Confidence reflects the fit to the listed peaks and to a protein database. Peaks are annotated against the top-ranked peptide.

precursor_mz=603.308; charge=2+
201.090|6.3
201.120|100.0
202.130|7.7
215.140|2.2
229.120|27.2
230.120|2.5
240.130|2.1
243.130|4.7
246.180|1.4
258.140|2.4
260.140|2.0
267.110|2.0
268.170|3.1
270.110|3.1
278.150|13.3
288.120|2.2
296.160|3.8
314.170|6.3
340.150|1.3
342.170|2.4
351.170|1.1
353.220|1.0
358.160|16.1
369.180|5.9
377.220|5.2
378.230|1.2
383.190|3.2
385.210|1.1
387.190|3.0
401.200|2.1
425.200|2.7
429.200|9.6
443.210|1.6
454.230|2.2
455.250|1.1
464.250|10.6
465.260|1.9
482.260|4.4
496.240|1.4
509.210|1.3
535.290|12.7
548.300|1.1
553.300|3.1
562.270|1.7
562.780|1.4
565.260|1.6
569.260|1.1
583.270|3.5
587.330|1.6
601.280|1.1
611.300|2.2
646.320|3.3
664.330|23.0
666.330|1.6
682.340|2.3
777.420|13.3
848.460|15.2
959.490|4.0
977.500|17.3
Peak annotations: [(278.150, "y2+"), (377.220, "y3+"), (464.250, "y4+"), (535.290, "y5+"), (664.330, "y6+"), (777.420, "y7+"), (848.460, "y8+"), (977.500, "y9+"), (229.120, "b2+"), (358.160, "b3+"), (429.200, "b4+"), (260.140, "y2-H2O+"), (646.320, "y6-H2O+"), (959.490, "y9-H2O+"), (340.150, "b3-H2O+"), (201.120, "a2+"), (401.200, "a4+"), (270.110, "internal-EAS-H2O"), (288.120, "internal-EAS"), (296.160, "internal-IEA-H2O"), (314.170, "internal-IEA"), (385.210, "internal-AIEA"), (387.190, "internal-EASV"), (443.210, "internal-EAIE")]
Call: DIEAIEASVMK, probability 0.99
Modified residues: none | Formula: C51H88N12O19S | Calculated monoisotopic mass: 1204.6009 Da | Bonds covered: 8 of 10 | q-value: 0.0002 | Protein: Pyruvate dehydrogenase E1 component subunit beta, mitochondrial (Pdhb, P49432) | Location: 275-285 | Protein's organism: Rattus norvegicus | Precursor neutral mass: 1204.601 Da | Specificity: one end was not made by the enzyme | Order not fixed by the main ion series: D1-I2, M10-K11

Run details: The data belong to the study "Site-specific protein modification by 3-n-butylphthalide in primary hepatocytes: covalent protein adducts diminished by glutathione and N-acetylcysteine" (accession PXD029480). The sample was obtained from Rattus norvegicus. Primary rat hepatocyte proteins digested and analysed by LC-MS/MS on a Q Exactive HF-X to identify 3-OH-NBP-modified Cys, Lys and Ser sites. Digest: trypsin. Tandem mass spectra were obtained on Q Exactive HF-X.